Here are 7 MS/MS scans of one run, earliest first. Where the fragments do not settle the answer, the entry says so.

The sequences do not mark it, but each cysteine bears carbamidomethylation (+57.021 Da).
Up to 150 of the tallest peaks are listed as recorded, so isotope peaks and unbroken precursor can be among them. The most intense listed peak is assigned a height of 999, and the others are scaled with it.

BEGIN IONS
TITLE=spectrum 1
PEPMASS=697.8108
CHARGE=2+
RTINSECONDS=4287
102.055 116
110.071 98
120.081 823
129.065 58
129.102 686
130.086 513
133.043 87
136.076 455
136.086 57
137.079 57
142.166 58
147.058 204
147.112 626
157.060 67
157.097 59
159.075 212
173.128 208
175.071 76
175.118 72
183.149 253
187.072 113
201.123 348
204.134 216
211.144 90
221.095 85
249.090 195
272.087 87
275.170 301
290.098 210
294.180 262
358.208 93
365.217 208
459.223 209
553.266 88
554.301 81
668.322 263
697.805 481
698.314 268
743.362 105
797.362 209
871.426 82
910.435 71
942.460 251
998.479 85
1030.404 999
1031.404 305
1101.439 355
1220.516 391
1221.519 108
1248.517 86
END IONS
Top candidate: SSDYAQGIADAFK with a sodium ion in place of a proton (+21.982 Da); the site is not settled
ID confidence: 90%
Organism: Streptococcus mutans; Precursor neutral mass: 1393.607 Da
Marked peaks: 1030.404 [b10], 120.081 [F immonium], 129.102 [y1-H2O], 147.112 [y1], 130.086 [y1-NH3], 136.076 [Y immonium], 1220.516 [a12], 1101.439 [b11], 1031.404 [b10 iso1], 294.180 [y2], 942.460 [y9], 290.098 [b3], 365.217 [y3], 1221.519 [a12 iso1], 743.362 [y7], 553.266 [y10²⁺], 272.087 [b3-H2O], 1248.517 [b12], 871.426 [y8], 175.071 [b2], 157.060 [b2-H2O], 137.079 [Y immonium iso1]

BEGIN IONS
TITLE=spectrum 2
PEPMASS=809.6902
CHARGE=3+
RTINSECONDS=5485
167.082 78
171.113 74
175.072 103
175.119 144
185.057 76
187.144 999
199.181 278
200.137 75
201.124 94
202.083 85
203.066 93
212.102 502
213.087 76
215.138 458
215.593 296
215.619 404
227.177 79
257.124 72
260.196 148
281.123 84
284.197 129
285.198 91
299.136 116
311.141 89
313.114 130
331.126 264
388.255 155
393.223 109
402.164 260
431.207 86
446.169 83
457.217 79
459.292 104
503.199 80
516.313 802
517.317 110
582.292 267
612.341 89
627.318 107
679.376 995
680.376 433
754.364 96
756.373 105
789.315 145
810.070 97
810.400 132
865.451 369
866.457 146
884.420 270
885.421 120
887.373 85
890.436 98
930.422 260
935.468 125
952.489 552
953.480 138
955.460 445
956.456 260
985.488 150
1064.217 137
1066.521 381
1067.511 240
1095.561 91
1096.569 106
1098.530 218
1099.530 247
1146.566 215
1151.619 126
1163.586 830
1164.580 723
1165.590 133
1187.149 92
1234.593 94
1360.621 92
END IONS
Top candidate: N(deam)SQAGSGWDSSDAPNSWYGAGAIK
ID confidence: 85%
Other contenders: NSQ(deam)AGSGWDSSDAPNSWYGAGAIK (prob. 15%)
Elemental formula: C104H147N29O39; Precursor neutral mass: 2426.049 Da; Stretches of unproven order: N1-S2, G5-W8, D9-A13, G21-A22, I23-K24
Marked peaks under the best match: 679.376 [y7], 1163.586 [y11], 516.313 [y6], 1164.580 [y11 iso1], 952.489 [y9], 212.102 [int. PN], 680.376 [y7 iso1], 1066.521 [y10], 865.451 [y8], 582.292 [y11²⁺], 331.126 [b3], 402.164 [b4], 1146.566 [y11-NH3], 388.255 [y4], 260.196 [y2], 866.457 [y8 iso1], 789.315 [b8], 1165.590 [y11 iso2], 313.114 [b3-H2O], 935.468 [y9-NH3], 299.136 [int. PNS], 517.317 [y6 iso1], 459.292 [y5], 175.072 [a2], 203.066 [b2], 202.083 [int. NS], 281.123 [int. PNS-H2O], 446.169 [int. SGWD], 185.057 [b2-H2O], 257.124 [int. QAG]

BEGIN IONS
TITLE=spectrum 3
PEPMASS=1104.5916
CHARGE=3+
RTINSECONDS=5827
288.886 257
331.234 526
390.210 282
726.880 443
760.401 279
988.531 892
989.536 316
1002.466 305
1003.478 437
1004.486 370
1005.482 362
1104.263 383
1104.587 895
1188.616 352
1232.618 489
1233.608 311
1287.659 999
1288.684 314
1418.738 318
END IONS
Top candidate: KNQEFINIVTHQLLQSGKSDEDIQTILAK picked at isotope +1
ID confidence: 55%
Other contenders: anything else (prob. 45%)
Precursor neutral mass: 3310.753 Da (M+1 peak)
Marked peaks: 331.234 [y3], 1232.618 [y11], 726.880 [b12²⁺], 1104.263 [precursor³⁺], 760.401 [b6]

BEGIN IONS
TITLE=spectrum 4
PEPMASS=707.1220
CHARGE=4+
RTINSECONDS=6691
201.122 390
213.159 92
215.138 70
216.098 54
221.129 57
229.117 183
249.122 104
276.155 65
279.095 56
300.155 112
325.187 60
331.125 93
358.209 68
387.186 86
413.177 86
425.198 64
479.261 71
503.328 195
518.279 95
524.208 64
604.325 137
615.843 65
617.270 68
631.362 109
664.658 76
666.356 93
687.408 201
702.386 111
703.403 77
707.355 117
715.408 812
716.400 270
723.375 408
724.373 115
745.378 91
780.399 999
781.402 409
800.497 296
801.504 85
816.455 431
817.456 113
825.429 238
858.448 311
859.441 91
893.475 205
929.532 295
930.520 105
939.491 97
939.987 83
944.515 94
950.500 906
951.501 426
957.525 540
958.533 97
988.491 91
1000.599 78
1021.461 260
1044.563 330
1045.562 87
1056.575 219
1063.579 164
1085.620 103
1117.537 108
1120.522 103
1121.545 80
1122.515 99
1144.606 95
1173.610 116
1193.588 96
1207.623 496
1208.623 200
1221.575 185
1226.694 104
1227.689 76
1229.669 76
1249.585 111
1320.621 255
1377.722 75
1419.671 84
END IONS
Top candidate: QNNTTFIKPELDHLTQELALLEEK picked at isotope +1
ID confidence: 30%
Other contenders: QNN(deam)TTFIKPELDHLTQELALLEEK (prob. 10%); QN(deam)NTTFIKPELDHLTQELALLEEK (prob. 10%); anything else (prob. 50%)
Precursor neutral mass: 2824.459 Da (M+1 peak)
Marked peaks under the best match: 1044.563 [b9], 893.475 [b23³⁺], 1173.610 [b10], 631.362 [y5], 939.491 [y16²⁺], 518.279 [y4], 944.515 [y8], 1045.562 [b9 iso1], 387.186 [y3-H2O], 939.987 [y16²⁺ iso1], 276.155 [y2]

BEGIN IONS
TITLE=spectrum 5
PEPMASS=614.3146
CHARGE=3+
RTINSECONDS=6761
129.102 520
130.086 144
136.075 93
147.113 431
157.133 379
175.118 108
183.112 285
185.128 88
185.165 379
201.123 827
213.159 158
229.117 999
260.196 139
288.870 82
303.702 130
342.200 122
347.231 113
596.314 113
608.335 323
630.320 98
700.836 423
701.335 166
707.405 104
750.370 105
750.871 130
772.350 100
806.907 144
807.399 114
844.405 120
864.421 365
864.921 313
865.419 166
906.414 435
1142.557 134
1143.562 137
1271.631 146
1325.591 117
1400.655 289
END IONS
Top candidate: LDLVEEGQLDVFNSLK + a sodium ion in place of a proton (+21.982 Da) (site open)
ID confidence: 90%
Organism: Streptococcus mutans; Precursor neutral mass: 1839.922 Da
Marked peaks: 229.117 [b2], 201.123 [a2], 129.102 [y1-H2O], 147.113 [y1], 700.836 [y12²⁺], 185.165 [int. LV-CO], 864.421 [y15²⁺], 608.335 [y5], 864.921 [y15²⁺ iso1], 1400.655 [y12], 701.335 [y12²⁺ iso1], 865.419 [y15²⁺ iso2], 213.159 [int. LV], 1271.631 [y11], 806.907 [y14²⁺], 130.086 [y1-NH3], 260.196 [y2], 1143.562 [y10 iso1], 1142.557 [y10], 750.871 [y13²⁺ iso1], 342.200 [b3], 844.405 [y7], 347.231 [y3], 750.370 [y13²⁺], 707.405 [y6]

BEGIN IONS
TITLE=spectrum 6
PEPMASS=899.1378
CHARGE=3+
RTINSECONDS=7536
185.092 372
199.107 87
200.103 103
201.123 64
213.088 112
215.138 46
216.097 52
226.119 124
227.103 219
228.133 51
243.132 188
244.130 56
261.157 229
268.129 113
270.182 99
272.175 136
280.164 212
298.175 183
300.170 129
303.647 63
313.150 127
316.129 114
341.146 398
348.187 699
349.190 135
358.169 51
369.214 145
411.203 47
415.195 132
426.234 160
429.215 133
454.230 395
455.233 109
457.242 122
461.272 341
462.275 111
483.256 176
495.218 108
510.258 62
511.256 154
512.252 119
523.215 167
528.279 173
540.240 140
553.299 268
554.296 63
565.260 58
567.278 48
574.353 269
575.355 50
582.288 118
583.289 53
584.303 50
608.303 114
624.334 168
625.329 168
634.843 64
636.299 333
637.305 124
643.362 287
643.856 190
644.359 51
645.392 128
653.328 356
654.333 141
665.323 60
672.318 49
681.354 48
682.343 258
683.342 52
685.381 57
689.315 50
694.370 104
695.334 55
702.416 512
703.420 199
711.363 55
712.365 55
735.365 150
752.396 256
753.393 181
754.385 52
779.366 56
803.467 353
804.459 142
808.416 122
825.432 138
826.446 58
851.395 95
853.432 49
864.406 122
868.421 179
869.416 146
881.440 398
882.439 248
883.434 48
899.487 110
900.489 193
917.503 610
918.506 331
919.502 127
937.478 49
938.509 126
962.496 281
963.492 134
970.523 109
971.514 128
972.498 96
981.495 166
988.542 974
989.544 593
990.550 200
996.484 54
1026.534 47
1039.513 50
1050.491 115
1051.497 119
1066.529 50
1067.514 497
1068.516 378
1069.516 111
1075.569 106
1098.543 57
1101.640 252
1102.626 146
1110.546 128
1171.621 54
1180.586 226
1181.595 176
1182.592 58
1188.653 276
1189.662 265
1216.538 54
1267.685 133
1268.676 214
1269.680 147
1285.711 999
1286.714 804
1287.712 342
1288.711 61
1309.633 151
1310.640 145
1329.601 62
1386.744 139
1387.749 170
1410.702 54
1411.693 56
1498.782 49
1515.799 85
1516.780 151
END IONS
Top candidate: AGAPENIVQ(deam)WIETPSIANTGALISNK
ID confidence: 99%
Elemental formula: C119H191N31O40; Organism: Streptococcus mutans; Precursor neutral mass: 2694.392 Da; Stretches of unproven order: A1-A3, P4-N6, N25-K26
Marked peaks: 1285.711 [y13], 988.542 [y10], 1286.714 [y13 iso1], 348.187 [y3], 917.503 [y9], 989.544 [y10 iso1], 702.416 [y7], 1067.514 [b10], 881.440 [b9], 341.146 [int. PEN], 454.230 [int. PENI], 1068.516 [b10 iso1], 185.092 [int. PS], 653.328 [b7], 803.467 [y8], 1287.712 [y13 iso2], 461.272 [y4], 636.299 [b7-NH3], 918.506 [y9 iso1], 643.362 [y13²⁺], 1188.653 [y12], 574.353 [y5], 553.299 [int. PENIV], 1189.662 [y12 iso1], 682.343 [int. PENIVQ(deam)], 752.396 [b8], 1101.640 [y11], 882.439 [b9 iso1], 261.157 [y2], 1180.586 [b11], 227.103 [int. PE], 1268.676 [y13-NH3], 280.164 [int. PSI-H2O], 990.550 [y10 iso2], 703.420 [y7 iso1], 243.132 [int. IE], 298.175 [int. PSI], 753.393 [b8 iso1], 1181.595 [b11 iso1], 483.256 [int. PSIAN], 528.279 [int. IVQ(deam)W], 1387.749 [y14 iso1], 625.329 [a7], 523.215 [b6-NH3], 1309.633 [b12], 735.365 [b8-NH3], 1269.680 [y13-NH3 iso1], 1310.640 [b12 iso1], 369.214 [int. PSIA], 654.333 [b7 iso1], 540.240 [b6], 1386.744 [y14], 272.175 [int. WI-CO], 349.190 [y3 iso1], 429.215 [int. Q(deam)WI], 1267.685 [y13-H2O], 415.195 [int. VQ(deam)W], 300.170 [int. WI], 971.514 [y10-NH3], 645.392 [y6], 919.502 [y9 iso2], 226.119 [int. GAP], 637.305 [b7-NH3 iso1], 864.406 [b9-NH3], 1051.497 [b10-NH3 iso1], 1050.491 [b10-NH3], 316.129 [int. Q(deam)W], 1069.516 [b10 iso2], 462.275 [y4 iso1], 455.233 [int. PENI iso1], 970.523 [y10-H2O], 200.103 [b3], 972.498 [y18²⁺], 199.107 [int. TP], 1515.799 [y15], 634.843 [y13-NH3²⁺], 201.123 [int. SI], 1288.711 [y13 iso3], 1182.592 [b11 iso2], 685.381 [y7-NH3], 244.130 [y2-NH3], 1171.621 [y12-NH3], 1410.702 [b13], 683.342 [int. PENIVQ(deam) iso1], 216.097 [int. NT], 228.133 [int. NI], 1039.513 [a10], 575.355 [y5 iso1], 584.303 [int. PSIANT], 1498.782 [y15-NH3], 883.434 [b9 iso2], 215.138 [int. IE-CO]

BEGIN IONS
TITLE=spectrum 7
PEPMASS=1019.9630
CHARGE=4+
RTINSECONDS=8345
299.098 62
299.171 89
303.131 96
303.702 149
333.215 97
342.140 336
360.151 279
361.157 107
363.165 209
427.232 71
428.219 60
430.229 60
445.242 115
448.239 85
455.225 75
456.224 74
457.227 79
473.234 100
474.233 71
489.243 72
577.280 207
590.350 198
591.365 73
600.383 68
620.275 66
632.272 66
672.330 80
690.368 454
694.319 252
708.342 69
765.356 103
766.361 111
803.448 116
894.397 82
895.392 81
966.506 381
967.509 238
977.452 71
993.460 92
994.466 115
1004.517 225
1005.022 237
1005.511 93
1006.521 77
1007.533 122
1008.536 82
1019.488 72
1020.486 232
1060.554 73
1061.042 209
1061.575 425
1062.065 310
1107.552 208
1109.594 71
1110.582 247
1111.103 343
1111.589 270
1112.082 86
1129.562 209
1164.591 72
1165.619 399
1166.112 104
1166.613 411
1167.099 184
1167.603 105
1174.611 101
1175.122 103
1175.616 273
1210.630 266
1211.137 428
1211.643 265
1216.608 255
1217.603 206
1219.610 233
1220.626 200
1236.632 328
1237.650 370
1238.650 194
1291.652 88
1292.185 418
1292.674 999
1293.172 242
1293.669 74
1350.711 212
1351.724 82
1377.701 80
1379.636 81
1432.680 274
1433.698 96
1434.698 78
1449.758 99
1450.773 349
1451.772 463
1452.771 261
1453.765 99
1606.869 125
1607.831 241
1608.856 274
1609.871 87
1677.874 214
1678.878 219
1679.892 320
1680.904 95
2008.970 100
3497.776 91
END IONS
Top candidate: SAMNDLQSLEEYDAEYKDLSNN(deam)LSESYYILEDVSK
ID confidence: 30%
Other contenders: SAMNDLQSLEEYDAEYKDLSN(deam)NLSESYYILEDVSK (prob. 30%); SAMNDLQSLEEYDAEYKDLSNNLSESYYILEDVSK picked at isotope +1 (prob. 15%); SAMNDLQ(deam)SLEEYDAEYKDLSNNLSESYYILEDVSK (prob. 5%); anything else (prob. 20%)
Organism: Streptococcus mutans; Precursor neutral mass: 4075.823 Da
Marked peaks under the best match: 690.368 [y6], 966.506 [y8], 1432.680 [y12], 1216.608 [y10], 967.509 [y8 iso1], 1129.562 [y9], 577.280 [y5], 1217.603 [y10 iso1], 803.448 [y7], 333.215 [y3], 448.239 [y4], 708.342 [y12-NH3²⁺], 632.272 [b6], 430.229 [y4-H2O]

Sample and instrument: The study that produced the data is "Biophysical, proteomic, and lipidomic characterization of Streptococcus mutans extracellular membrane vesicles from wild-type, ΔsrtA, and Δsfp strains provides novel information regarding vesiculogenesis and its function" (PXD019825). Organism: Streptococcus mutans serotype C. The sample: material: cytoplasmic membrane; medium: Terleckyj defined medium; genotype: srtA deletion. Digested with trypsin. The instrument in this experiment was Q Exactive HF.